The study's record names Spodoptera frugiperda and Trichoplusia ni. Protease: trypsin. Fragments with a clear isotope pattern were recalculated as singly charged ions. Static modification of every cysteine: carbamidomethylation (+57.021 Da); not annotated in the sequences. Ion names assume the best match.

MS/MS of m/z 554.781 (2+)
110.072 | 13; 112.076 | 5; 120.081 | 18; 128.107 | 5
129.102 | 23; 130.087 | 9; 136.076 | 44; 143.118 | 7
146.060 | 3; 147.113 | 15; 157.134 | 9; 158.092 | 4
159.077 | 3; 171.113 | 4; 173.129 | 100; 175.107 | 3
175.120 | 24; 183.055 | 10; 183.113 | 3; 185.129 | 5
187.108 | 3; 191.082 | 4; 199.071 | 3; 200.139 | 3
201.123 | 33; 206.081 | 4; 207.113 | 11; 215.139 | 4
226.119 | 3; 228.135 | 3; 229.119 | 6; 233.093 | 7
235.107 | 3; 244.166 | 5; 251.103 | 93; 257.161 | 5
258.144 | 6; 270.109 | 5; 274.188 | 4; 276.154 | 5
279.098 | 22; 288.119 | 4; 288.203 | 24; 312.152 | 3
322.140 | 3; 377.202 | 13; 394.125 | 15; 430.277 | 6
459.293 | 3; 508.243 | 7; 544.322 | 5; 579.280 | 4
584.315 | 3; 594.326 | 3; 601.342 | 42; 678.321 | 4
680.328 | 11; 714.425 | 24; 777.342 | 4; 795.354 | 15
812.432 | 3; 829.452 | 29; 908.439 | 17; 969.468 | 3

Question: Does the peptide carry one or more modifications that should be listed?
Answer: None to report.

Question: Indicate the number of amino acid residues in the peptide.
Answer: 10 residues in total.

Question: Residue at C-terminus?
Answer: K, lysine.

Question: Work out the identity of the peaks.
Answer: 147.113 y1, 276.154 y2, 377.202 y3, 508.243 y4, 579.280 y5, 680.328 y6, 795.354 y7, 908.439 y8, 201.123 b2, 129.102 y1-H2O, 130.087 y1-NH3, 258.144 y2-H2O, 777.342 y7-H2O, 183.113 b2-H2O, 173.129 a2, 270.109 int DTA-H2O, 288.119 int DTA

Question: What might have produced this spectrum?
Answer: SIIDTAMTEK (confidence 0.99)

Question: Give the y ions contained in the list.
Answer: y1, y2, y3, y4, y5, y6, y7 and y8.

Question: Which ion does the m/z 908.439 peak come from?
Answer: The ion observed at m/z 908.439 is y8. It represents the last 8 residues (IDTAMTEK), charge 1+.

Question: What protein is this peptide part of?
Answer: Thyroid receptor-interacting protein 11-like isoform X1 (LOC118276679, A0A9R0F092, Spodoptera frugiperda), residues 1009 to 1018; it is shared, with other genes numbering 1.